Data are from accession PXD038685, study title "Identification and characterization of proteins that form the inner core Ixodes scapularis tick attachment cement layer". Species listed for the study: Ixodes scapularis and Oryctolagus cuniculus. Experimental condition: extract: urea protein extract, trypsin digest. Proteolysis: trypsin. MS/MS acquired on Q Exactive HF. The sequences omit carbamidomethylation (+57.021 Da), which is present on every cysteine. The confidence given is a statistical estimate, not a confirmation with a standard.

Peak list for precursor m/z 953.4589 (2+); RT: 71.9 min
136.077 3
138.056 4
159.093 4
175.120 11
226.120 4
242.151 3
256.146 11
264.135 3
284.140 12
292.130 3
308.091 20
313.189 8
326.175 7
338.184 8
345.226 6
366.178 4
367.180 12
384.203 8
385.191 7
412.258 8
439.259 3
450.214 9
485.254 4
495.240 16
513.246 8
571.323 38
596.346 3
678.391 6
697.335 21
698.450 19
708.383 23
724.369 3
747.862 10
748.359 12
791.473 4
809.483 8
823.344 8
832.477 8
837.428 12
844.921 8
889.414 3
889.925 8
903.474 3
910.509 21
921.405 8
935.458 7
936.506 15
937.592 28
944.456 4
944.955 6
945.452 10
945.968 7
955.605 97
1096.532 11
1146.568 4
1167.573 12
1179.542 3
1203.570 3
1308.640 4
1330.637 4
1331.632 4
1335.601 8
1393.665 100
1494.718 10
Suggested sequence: AGPWTPEACVEHPEAVR - very strong, 99%
Modifications: only the fixed ones
Elemental formula: C83H124N24O26S
Theoretical neutral mass: 1904.8839 Da
Precursor mass error: +10.1 ppm
Intensity explained: 52%
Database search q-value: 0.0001
Measured neutral mass: 1904.903 Da
Order not fixed by the main ion series: A1-G2, P6-E7, P13-E14, A15-V16
Fragment annotation: 159.093 immonium W | 175.120 y1 | 226.120 b3 | 256.146 internal PW-CO | 284.140 internal PW | 345.226 y3 | 366.178 internal VEH | 367.180 internal PWT-H2O | 385.191 internal PWT | 485.254 a5 | 495.240 b5-H2O | 513.246 b5 | 571.323 y5 | 697.335 y12(2+) | 708.383 y6 | 747.862 y13(2+) | 748.359 y13(2+) isotope | 837.428 y7 | 889.414 y15(2+) | 936.506 y8 | 944.456 p-H2O(2+) | 944.955 p-NH3(2+) | 945.452 p-NH3(2+) isotope | 1096.532 y9 | 1167.573 y10 | 1335.601 b12 | 1393.665 y12 | 1494.718 y13